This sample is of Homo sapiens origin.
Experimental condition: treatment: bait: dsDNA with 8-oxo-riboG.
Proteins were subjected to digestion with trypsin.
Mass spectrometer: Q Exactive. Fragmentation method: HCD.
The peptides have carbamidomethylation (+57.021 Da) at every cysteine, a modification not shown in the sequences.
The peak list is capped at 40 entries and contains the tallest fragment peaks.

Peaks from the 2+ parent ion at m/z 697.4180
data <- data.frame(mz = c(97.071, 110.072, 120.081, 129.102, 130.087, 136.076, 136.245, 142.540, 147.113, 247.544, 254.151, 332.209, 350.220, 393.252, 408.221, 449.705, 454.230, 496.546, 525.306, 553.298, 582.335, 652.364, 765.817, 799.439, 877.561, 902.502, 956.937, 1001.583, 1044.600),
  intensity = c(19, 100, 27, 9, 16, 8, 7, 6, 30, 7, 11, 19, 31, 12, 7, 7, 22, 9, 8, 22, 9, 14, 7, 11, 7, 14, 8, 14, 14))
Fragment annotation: 147.11 = y1+ +K | 393.25 = y3+ +FV | 1044.60 = y10+ | 350.22 = b3+ +LVH | 902.50 = b9+ | 1001.58 = b10+ +V | 129.10 = y1-H2O+ | 130.09 = y1-NH3+ | 582.34 = y11-H2O++ | 332.21 = b3-H2O+ | 254.15 = internal PGV | 454.23 = internal PGVAE | 553.30 = internal PGVAEV | 110.07 = imm(H) | 120.08 = imm(F)
Peptide: LVHPGVAEVVFVK
Match confidence: 0.90
Alternative assignments: none in contention
Modified residues: none
Molecular formula: C67H108N16O16
Calculated mass: 1392.8129 Da
Precursor error: +6.1 ppm
Matched intensity: 73%
Bond coverage: 4 of 12
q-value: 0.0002
Organism: Homo sapiens
Neutral mass: 1392.821 Da
Residues the ladder does not order: L1-H3, P4-V9, F11-V12